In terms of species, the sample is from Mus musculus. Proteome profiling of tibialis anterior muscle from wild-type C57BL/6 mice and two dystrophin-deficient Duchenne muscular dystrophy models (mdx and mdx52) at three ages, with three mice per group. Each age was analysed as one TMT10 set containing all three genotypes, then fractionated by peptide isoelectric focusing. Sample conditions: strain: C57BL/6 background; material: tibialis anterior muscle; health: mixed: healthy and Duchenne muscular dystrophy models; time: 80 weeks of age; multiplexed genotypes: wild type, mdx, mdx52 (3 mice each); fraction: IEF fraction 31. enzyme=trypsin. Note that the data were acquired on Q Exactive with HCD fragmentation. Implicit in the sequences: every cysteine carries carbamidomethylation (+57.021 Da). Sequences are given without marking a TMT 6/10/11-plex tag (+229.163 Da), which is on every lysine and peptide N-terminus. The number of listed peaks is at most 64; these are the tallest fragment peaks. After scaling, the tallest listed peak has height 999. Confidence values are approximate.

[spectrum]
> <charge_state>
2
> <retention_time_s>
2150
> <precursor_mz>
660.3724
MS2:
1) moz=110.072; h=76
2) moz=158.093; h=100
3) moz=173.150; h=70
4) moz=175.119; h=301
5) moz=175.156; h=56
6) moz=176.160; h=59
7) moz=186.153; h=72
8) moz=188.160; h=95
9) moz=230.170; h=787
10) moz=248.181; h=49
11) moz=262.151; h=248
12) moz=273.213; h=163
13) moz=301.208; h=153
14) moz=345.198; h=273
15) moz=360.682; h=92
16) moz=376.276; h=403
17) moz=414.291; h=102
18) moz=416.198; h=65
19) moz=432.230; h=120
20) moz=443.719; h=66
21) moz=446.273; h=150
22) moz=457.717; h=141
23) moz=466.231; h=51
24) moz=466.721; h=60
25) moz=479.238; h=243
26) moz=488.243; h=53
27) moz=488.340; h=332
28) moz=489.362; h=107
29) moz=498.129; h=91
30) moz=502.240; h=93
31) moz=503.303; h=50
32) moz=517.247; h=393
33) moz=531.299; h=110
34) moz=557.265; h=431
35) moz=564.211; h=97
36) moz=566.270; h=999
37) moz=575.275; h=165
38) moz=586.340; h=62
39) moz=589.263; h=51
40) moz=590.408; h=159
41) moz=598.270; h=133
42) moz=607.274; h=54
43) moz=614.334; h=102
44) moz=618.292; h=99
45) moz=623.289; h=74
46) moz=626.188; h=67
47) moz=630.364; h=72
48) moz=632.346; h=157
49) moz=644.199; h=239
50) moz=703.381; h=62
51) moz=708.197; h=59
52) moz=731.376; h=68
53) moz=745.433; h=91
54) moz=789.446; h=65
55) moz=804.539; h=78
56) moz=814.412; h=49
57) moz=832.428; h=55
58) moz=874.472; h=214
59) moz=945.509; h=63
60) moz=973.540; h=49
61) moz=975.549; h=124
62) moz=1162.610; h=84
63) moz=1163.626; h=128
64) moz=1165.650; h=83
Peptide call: DSVTLEVTAR
Chance of being right: 99%
PTMs: only the fixed ones; Molecular formula: C53[13C]4H99N14[15N]O20; Calculated mass: 1318.7295 Da; Protein's organism: Mus musculus; Measured neutral mass: 1318.730 Da; Order taken from the database: T8-A9
Peak identities: y1-NH3 at 158.093 | y1 at 175.119 | whole tag at 230.170 | b1 at 345.198 | b2 at 432.230 | y4 at 446.273 | a3 at 503.303 | b3 at 531.299 | b4-H2O at 614.334 | b4 at 632.346 | b5 at 745.433 | y7 at 789.446 | b6 at 874.472 | b7 at 973.540 | y9 at 975.549